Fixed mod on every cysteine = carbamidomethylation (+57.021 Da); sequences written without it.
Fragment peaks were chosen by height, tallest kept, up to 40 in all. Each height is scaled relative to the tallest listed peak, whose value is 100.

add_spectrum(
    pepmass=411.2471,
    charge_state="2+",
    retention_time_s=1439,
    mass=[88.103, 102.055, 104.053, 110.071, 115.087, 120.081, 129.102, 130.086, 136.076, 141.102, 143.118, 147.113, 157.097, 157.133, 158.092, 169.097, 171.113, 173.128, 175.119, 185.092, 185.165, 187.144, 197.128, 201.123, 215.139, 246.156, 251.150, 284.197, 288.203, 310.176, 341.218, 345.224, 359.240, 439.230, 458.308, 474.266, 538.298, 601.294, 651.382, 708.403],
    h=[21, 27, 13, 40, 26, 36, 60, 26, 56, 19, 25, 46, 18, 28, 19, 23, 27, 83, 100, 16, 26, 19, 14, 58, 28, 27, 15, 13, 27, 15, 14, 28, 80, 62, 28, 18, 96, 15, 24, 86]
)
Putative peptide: LGIVYTR - very high, 99%
Mods: none | Error: -1.3 ppm | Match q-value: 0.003 | Protein: Proofreading thioesterase EntH (entH, P0A8Y8) | Residues: 24-30 | Taxon: Escherichia coli | Precursor neutral mass: 820.480 Da
Annotation: y1+ at 175.119, y4+ at 538.298, y6+ at 708.403, y3+ at 439.230, Imm-Y at 136.076, b2+ at 171.113, a2+ at 143.118, y5+ at 651.382, y1-NH3+ at 158.092, b3+ at 284.197

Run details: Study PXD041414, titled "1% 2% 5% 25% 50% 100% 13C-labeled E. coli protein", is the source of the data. Material from Escherichia coli was analysed. Sample conditions: material: cells; medium: M9 minimal medium with glucose; extract: TCA-acetone protein extract, FASP tryptic digest; treatment: 13C-glucose labelling; dose: 5% 13C atom abundance. Cleavage enzyme: trypsin. Recorded with HCD fragmentation (instrument: Orbitrap Fusion).